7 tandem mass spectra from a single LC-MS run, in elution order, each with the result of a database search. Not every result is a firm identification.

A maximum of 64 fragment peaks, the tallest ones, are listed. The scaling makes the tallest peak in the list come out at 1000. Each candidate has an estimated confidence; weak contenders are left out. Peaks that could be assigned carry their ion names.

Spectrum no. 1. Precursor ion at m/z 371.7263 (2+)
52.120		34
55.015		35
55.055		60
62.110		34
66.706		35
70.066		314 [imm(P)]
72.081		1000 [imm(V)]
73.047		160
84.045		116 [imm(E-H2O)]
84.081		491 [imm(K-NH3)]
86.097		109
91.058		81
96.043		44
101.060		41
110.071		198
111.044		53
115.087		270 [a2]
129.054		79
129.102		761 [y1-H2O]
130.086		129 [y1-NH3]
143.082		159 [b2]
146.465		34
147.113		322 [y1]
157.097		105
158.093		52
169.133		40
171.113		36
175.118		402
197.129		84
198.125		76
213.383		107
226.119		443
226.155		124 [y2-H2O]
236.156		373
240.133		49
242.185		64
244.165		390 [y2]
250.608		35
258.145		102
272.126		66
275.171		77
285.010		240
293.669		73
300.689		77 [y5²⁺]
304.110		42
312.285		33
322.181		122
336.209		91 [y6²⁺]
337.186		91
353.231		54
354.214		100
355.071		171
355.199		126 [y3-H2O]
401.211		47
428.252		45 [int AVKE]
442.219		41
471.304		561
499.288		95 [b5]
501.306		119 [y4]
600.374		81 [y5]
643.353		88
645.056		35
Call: AAVKEPK (80%); something else (20%)
Neutral mass: 741.438 Da

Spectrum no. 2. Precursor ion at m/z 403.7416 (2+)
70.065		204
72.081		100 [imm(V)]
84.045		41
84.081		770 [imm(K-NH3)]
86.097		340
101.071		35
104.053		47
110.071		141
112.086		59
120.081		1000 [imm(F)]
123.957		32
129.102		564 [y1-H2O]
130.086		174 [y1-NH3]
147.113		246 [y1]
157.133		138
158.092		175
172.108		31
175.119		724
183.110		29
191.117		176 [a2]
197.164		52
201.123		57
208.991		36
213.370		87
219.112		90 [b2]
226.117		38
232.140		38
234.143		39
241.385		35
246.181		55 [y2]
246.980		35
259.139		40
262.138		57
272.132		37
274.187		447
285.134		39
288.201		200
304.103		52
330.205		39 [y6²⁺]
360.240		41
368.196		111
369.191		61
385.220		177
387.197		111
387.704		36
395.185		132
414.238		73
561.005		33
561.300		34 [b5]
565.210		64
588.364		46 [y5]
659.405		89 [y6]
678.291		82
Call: FADKVVK (45%); something else (55%)
Neutral mass: 805.469 Da

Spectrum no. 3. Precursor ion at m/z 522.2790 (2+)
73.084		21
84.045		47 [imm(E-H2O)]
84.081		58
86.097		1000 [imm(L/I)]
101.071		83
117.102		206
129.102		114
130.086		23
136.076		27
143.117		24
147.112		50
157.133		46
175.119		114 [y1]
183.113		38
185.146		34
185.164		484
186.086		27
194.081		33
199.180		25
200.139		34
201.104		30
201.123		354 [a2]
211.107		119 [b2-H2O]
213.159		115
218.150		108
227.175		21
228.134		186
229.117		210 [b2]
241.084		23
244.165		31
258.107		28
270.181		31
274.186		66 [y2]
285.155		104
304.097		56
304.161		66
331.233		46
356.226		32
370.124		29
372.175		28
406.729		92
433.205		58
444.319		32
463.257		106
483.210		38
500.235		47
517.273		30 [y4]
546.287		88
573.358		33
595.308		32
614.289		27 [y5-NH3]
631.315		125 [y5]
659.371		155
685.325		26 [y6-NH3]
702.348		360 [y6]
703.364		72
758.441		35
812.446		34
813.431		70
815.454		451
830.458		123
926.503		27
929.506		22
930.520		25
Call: DLIANNEVR (90%)
Mods: none | Calculated mass: 1042.5407 Da | Neutral mass: 1042.543 Da

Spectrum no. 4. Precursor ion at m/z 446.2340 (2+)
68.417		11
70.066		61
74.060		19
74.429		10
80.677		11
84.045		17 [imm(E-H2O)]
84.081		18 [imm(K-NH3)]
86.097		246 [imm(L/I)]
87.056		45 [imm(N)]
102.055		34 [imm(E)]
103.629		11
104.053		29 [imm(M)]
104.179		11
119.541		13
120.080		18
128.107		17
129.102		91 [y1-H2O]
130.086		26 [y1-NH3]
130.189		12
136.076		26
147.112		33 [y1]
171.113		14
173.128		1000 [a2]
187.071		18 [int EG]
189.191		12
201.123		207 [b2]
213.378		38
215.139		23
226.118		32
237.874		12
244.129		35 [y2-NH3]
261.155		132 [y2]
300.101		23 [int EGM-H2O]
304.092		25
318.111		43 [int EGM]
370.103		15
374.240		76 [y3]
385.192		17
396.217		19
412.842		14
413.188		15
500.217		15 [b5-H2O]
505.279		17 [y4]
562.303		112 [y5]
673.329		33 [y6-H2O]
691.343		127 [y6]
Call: SLEGMLNK (98%)
Mods: none | Calculated mass: 890.4532 Da | Neutral mass: 890.453 Da

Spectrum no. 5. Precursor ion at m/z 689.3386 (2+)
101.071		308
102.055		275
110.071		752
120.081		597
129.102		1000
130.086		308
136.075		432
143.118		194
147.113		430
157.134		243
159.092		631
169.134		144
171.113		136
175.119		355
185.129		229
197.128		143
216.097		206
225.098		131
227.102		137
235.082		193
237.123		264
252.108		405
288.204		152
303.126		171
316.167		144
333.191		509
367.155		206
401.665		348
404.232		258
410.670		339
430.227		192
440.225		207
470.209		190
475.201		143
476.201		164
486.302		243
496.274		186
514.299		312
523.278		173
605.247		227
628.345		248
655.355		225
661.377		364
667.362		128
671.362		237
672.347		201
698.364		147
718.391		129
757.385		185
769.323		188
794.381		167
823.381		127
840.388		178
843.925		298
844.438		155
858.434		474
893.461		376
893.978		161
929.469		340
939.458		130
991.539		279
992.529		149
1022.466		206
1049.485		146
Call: unidentified
Neutral mass: 1376.663 Da

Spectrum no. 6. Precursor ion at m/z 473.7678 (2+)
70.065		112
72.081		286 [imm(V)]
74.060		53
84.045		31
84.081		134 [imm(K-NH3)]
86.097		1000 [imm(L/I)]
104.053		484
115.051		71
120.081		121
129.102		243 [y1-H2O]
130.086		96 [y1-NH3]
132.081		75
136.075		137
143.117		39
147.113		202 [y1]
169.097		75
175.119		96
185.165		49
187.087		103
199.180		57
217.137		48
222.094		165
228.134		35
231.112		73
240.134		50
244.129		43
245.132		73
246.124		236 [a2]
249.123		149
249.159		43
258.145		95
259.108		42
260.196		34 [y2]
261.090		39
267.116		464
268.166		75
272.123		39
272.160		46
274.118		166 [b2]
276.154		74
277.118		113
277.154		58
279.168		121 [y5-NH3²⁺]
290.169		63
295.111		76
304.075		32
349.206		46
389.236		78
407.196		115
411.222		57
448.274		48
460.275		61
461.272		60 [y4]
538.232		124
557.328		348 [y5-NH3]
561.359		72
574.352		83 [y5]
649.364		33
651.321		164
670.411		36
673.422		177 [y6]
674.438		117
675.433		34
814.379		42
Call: SWVINSIK (70%); something else (30%)
Neutral mass: 945.521 Da
Probably co-isolated: MYLMMEK [z=2] - 276.154 y2, 295.111 b2, 407.196 y3, 538.232 y4, 651.321 y5, 814.379 y6

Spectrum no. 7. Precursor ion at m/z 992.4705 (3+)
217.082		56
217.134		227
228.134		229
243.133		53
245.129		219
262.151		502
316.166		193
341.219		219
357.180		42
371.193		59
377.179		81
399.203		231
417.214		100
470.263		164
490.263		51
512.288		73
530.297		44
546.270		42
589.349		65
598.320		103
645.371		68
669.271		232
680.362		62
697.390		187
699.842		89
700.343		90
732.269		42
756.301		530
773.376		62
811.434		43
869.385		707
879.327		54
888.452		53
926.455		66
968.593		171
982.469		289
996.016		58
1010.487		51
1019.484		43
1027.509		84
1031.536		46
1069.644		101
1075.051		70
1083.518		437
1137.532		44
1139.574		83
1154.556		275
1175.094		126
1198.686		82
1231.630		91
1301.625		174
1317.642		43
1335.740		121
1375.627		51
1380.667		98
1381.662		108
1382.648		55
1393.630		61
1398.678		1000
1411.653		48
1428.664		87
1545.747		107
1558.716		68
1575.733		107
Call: no peptide assigned
Neutral mass: 2974.390 Da
Some peaks fit a peptide that may have been co-isolated: AGVELAFESMTESGIIGESAYYESLHETPLIANTIAR [z=4] - 228.134 b3, 357.180 b4, 470.263 b5, 645.371 y6, 968.593 y9, 1198.686 y11, 1335.740 y12

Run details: Source organism: Maribacter sp. MAR_2009_72. Sample conditions: strain: MAR_2009_72 (DSM 29384); material: cells; medium: HaHa_100V with 0.3 g/L casamino acids; treatment: galactose; dose: 2 g/L; time: harvest at OD600 0.25. Enzymatic digestion was performed using trypsin. Which instrument and fragmentation? Q Exactive HF and HCD.